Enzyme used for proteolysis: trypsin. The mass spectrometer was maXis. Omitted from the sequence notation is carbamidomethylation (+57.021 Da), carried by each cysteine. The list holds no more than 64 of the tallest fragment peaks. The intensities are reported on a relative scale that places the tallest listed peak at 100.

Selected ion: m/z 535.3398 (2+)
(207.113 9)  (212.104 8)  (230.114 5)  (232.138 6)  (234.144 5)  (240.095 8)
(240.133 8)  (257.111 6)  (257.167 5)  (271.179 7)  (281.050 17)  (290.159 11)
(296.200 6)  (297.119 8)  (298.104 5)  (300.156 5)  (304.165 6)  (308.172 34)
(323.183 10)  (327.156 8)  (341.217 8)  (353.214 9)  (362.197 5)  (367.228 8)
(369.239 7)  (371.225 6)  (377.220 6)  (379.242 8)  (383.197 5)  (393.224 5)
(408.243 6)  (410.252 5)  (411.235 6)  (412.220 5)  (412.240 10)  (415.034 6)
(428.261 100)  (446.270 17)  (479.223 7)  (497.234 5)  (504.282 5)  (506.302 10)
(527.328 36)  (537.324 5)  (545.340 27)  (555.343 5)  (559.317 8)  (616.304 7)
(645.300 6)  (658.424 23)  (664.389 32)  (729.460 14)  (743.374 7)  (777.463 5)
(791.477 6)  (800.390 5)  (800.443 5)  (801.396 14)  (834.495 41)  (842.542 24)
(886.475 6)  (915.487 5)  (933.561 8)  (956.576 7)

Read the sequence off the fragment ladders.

Neutral mass 1068.665 Da (precursor m/z 535.3398, 2+).

y series | from C-terminus | start H2O + H+ (19.018):
y 446.270: +427.252 = a gap, not read here
y 545.340: +99.070 = V
y 658.424: +113.084 = L/I
y 729.460: +71.036 = A
y 842.542: +113.082 = L/I
y 956.576: +114.034 = N
Last y -> MH+ (whole peptide): 113.10 = L/I

The steps fix LNLALV(427.252 Da), where a mass stands for residues that they leave open. L is written for L/I.

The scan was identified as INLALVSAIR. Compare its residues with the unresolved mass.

SAIR accounts for the 427.252 gap (calc. 427.254).
Calculated mass 1068.666 Da; observed 1068.665 Da.

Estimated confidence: confident
Annotation:
mz,ion
446.270,y4
545.340,y5 +V
658.424,y6 +L
729.460,y7 +A
842.542,y8 +L
956.576,y9 +N
341.217,b3 +INL
271.179,y2-NH3
428.261,y4-H2O
527.328,y5-H2O
371.225,internal ALVS